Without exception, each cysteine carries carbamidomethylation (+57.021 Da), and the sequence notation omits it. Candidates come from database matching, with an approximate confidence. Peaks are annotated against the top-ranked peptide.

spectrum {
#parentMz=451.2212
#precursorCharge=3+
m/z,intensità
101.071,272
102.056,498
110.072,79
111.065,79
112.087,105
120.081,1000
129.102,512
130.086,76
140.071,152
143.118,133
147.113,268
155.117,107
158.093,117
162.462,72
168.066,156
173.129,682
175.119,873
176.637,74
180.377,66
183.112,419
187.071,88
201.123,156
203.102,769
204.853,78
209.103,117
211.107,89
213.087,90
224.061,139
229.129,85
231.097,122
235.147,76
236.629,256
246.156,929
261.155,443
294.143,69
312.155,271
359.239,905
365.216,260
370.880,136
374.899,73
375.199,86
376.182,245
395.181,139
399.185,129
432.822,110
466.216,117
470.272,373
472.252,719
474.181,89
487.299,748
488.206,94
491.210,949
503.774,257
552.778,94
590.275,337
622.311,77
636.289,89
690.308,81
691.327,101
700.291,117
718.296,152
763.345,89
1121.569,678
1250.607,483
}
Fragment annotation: 102.056 = E immonium | 110.072 = H immonium | 112.087 = R-NH3 immonium | 158.093 = y1-NH3 | 175.119 = y1 | 209.103 = b2 | 229.129 = y2-NH3 | 236.629 = y4++ | 246.156 = y2 | 375.199 = y3 | 376.182 = b7++ | 395.181 = b3 | 466.216 = b4 | 472.252 = y4 | 622.311 = b6
Suggested sequence: AHWAVGEEPEAR [90%]
Formula: C59H86N18O19
Theoretical neutral mass: 1350.6317 Da
Bond coverage: 9 of 11
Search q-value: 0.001
Order not shown by the fragments: A1-H2, V5-G6
Probably co-isolated: TEDRESFQLAR, 3+, precursor 451.22. Ions: 231.097 = b2 | 359.239 = y3 | 487.299 = y4 | 718.296 = b6 | 1121.569 = y9 | 1250.607 = y10

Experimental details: Species: Verticillium dahliae JR2. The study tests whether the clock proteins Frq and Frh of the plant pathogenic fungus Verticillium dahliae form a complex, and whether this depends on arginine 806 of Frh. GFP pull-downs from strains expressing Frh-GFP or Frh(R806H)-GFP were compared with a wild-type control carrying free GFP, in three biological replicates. The sample: strain: JR2; material: mycelium; medium: simulated xylem medium; time: 2 days; extract: GFP pull-down eluate. Peptides were generated by digestion with trypsin. Data acquired on Q Exactive HF. Where isotope peaks gave a fragment's charge, it was converted to its singly charged m/z.